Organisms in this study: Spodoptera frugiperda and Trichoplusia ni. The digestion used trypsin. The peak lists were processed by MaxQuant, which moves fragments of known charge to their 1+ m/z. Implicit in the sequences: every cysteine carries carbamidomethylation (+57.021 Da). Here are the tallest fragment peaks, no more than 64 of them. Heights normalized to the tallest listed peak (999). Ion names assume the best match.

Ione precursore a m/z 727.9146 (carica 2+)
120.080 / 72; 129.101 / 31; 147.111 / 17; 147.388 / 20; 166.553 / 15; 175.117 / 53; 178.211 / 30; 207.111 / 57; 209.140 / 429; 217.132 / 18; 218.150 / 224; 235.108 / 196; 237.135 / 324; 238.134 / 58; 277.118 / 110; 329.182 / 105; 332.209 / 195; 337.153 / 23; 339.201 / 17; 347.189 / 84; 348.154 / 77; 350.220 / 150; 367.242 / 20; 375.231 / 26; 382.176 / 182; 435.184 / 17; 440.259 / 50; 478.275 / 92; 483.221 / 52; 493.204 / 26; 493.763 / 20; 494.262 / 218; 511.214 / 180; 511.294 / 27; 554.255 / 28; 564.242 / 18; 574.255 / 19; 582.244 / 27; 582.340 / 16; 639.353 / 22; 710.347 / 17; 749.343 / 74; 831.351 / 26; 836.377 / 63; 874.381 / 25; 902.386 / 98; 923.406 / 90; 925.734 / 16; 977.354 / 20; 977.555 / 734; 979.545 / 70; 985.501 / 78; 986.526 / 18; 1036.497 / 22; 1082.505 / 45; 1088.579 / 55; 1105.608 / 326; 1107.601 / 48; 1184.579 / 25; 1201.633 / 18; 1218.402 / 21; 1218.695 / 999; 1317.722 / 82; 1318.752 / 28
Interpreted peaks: y1 at 175.117; a2 at 209.140; b2 at 237.135; b3-18 at 332.209; int IQP at 339.201; b3 at 350.220; y4 at 440.259; b4 at 478.275; y5 at 511.294; y6 at 639.353; y9 at 977.555; y10-17 at 1088.579; y10 at 1105.608; y11 at 1218.695
Possible peptides:
* HVIQPLQQAPAPR (confidence 99%)
Monoisotopic mass: 1453.8154 Da | Error: -0.5 ppm | Explained intensity: 55% | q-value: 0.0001 | Observed mass: 1453.815 Da